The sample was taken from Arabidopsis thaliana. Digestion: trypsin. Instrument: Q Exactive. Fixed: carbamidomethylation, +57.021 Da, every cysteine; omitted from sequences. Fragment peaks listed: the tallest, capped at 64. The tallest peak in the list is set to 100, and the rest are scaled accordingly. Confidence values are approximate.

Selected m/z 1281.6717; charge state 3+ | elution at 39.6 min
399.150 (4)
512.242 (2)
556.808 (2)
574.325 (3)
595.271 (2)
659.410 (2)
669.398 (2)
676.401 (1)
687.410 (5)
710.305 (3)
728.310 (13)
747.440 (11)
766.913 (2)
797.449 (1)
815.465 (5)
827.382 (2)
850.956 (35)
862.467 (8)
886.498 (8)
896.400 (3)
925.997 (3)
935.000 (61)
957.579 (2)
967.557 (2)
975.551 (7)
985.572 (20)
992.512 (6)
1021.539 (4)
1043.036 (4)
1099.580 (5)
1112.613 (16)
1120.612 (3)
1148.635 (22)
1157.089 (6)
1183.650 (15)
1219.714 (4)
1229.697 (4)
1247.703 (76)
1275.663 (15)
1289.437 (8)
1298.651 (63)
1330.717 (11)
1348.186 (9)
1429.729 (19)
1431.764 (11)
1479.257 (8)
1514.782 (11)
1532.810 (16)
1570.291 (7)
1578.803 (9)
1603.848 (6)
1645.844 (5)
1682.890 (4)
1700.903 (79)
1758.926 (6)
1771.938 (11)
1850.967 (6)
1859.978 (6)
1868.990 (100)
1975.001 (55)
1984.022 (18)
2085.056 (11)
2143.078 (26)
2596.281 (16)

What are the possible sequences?
KGSITSIQAVYVPADDLTDPAPATTFAHLDATTVLSR - 99%

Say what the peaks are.
* 1868.99 = y18
* 1700.90 = y16
* 1247.70 = b12
* 1298.65 = y25^2+
* 935.00 = y18^2+
* 1975.00 = b19
* 850.96 = y16^2+
* 1148.64 = b11
* 985.57 = b10
* 1429.73 = y27^2+
* 1984.02 = y19
* 2596.28 = y25
* 1112.61 = y10
* 1532.81 = y14
* 1275.66 = precursor-18^3+
* 1183.65 = y11
* 1330.72 = y12
* 1431.76 = y13
* 1514.78 = y29^2+
* 747.44 = y7
* 2085.06 = y20
* 1771.94 = y17
* 1578.80 = y30^2+
* 1348.19 = y26^2+
* 862.47 = y8
* 1479.26 = y28^2+
* 886.50 = b9
* 1570.29 = y30-17^2+
* 975.55 = y9
* 1603.85 = y15
* 992.51 = y19^2+
* 1758.93 = b17
* 1859.98 = b18
* 1157.09 = y22^2+
* 1850.97 = y18-18
* 1645.84 = b16
* 815.47 = b8
* 1099.58 = y21^2+
* 687.41 = b7
* 1229.70 = b12-18
* 1043.04 = y20^2+
* 1682.89 = y16-18
* 399.15 = internal PADD
* 1219.71 = a12
* 926.00 = y18-18^2+
* 574.33 = b6
* 556.81 = y10^2+
* 967.56 = b10-18
* 669.40 = b7-18
* 659.41 = a7
* 957.58 = a10
* 766.91 = y14^2+
* 676.40 = y6
* 797.45 = b8-18

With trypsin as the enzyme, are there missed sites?
1, on the C-terminal side of K1.

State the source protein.
ATP synthase subunit beta, chloroplastic (atpB, P19366), residues 318 to 354.